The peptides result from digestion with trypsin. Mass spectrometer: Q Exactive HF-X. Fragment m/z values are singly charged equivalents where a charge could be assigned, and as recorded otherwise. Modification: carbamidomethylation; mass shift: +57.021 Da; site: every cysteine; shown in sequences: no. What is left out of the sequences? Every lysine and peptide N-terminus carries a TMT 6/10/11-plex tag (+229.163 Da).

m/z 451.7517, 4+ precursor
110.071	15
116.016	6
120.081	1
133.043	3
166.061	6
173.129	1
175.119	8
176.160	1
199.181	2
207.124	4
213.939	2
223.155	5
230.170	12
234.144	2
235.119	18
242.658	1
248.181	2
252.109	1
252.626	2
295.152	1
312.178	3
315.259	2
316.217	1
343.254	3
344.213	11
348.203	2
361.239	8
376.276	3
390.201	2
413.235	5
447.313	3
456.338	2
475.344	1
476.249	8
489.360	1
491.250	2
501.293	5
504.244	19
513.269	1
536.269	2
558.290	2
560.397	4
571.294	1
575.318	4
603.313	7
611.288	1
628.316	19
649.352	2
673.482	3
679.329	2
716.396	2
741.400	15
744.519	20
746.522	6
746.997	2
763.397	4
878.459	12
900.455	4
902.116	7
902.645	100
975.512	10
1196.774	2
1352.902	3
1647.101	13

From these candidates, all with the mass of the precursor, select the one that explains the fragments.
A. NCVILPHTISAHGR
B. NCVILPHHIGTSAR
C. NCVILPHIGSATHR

C - NCVILPHIGSATHR.

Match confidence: very high, 99%
Explained peaks:
504.24: b2
628.32: y6
110.07: imm(H)
741.40: y7
230.17: whole tag
878.46: y8
344.21: b1
975.51: y9
175.12: y1
476.25: a2
603.31: b3
575.32: a3
312.18: y2
133.04: imm(C(cam))
716.40: b4
348.20: internal-LPH
316.22: a1
295.15: y2-NH3
571.29: y5
611.29: y6-NH3